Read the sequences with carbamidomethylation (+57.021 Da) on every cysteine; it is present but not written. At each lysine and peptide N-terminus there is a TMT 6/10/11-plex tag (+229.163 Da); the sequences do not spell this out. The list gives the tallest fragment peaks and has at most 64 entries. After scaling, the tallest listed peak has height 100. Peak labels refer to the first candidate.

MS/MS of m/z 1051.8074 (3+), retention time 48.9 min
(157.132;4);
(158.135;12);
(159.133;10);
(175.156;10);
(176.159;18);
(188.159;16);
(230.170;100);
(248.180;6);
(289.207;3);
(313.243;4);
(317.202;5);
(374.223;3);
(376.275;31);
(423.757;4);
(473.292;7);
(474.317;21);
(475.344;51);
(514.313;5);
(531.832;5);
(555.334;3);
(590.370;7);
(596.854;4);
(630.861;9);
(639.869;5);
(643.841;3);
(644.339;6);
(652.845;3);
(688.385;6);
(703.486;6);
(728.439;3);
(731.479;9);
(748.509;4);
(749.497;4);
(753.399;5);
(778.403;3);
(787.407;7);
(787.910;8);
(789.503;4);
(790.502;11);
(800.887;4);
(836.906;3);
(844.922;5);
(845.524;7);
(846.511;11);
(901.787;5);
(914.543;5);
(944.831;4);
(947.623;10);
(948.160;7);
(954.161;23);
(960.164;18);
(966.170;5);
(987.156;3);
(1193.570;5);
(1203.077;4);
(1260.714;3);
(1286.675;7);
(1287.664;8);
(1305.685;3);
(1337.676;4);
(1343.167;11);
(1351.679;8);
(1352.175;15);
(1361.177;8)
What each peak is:
230.170: intact tag
289.207: a(1)
317.202: b(1)
374.223: b(2)
376.275: y(1)
474.317: y(4)++
475.344: y(2)
531.832: y(5)++
590.370: y(3)
630.861: y(7)-H3PO4++
643.841: b(8)-H3PO4++
703.486: a(3)
731.479: b(3)
845.524: b(4)
914.543: b(5)-H3PO4
947.623: y(4)
1260.714: y(7)-H3PO4
1286.675: b(8)-H3PO4
Best candidate: SGKNS[+79.9663]QEDS[+79.9663]EDS[+79.9663]EDKDVK
Confidence in the match: fairly high, 95%
Modifications: phosphorylation on S5, phosphorylation on S9 and phosphorylation on S12; Chemical formula: C109[13C]16H208N27[15N]4O56P3; Calculated mass: 3152.4012 Da; Bond coverage: 9 of 17; Taxon: Homo sapiens; Measured neutral mass: 3152.400 Da; Order not shown by the fragments: S5-E13

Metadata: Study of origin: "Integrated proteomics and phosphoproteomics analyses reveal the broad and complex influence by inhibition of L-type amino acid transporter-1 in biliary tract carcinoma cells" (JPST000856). The biological source of the sample is Homo sapiens. Experimental condition: strain: KKU-213; material: biliary tract cancer cells; extract: IMAC phosphopeptide enrichment. Enzymatic digestion was performed using trypsin. Run on Q Exactive.